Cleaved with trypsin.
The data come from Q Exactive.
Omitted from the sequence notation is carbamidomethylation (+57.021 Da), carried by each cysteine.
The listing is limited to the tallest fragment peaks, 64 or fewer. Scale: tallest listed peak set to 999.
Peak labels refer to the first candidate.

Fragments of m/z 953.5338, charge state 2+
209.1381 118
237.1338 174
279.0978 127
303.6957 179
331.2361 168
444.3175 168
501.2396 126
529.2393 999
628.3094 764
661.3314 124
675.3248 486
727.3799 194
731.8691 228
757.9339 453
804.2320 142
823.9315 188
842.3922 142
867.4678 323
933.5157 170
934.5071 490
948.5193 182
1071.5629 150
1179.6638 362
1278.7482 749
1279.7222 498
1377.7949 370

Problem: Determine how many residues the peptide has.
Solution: The peptide has 17 residues.

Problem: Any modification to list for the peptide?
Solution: No, none to report.

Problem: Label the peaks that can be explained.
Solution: {"internal-HV-CO": 209.1381, "internal-HV": 237.1338, "b2": 279.0978, "y3": 331.2361, "y4": 444.3175, "b4": 529.2393, "b5": 628.3094, "b12^2+": 675.3248, "b6": 727.3799, "b13^2+": 731.8691, "y14^2+": 757.9339, "b15^2+": 823.9315, "b7": 842.3922, "y11": 1179.6638, "y12": 1278.7482, "y13": 1377.7949}

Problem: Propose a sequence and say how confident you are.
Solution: DYIHVVDLADAHLLALK
Estimated probability: 0.90

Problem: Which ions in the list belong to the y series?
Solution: y3, y4, y11, y12, y13 and y14.